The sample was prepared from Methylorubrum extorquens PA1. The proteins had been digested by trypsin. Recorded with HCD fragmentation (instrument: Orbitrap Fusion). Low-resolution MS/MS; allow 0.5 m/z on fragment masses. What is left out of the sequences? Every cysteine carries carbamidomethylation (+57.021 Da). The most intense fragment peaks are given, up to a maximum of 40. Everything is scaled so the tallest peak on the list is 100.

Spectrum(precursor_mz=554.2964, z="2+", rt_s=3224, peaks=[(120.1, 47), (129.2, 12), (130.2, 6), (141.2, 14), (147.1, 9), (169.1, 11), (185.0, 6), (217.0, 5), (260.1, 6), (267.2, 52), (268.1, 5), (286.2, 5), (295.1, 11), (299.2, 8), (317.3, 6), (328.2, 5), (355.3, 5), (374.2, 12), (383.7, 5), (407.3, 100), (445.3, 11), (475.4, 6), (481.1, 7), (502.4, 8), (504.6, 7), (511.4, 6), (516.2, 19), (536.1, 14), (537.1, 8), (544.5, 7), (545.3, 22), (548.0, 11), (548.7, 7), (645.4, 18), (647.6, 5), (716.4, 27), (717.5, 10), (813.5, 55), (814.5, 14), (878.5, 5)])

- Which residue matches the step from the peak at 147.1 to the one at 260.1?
  The step is 113.0; leucine or isoleucine (L/I) has residue mass 113.1 and matches it.

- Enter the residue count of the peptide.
  Number of residues: 11.

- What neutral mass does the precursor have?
  (m/z − 1.00728) × 2 = 1106.578 Da.

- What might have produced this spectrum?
  - FFPAEAAGGLK	near certain

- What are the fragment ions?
  407.3,y9++
813.5,y9+
267.2,a2+
716.4,y8+
545.3,prec-H2O++
645.4,y7+
814.5,y9+ isotope
374.2,y4+ or b3-H2O+
129.2,y1-H2O+
445.3,y5+
295.1,b2+
717.5,y8+ isotope
147.1,y1+
299.2,y3-H2O+
260.1,y2+
317.3,y3+

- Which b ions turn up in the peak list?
  b2.

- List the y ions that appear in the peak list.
  y1, y2, y3, y5, y7, y8 and y9.

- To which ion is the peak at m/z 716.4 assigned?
  The m/z 716.4 peak is y8+, meaning the last 8 residues (AEAAGGLK), charge 1+.

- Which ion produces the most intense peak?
  The peak at m/z 407.3 is the ion y9++, which here means the last 9 residues (PAEAAGGLK), charge 2+.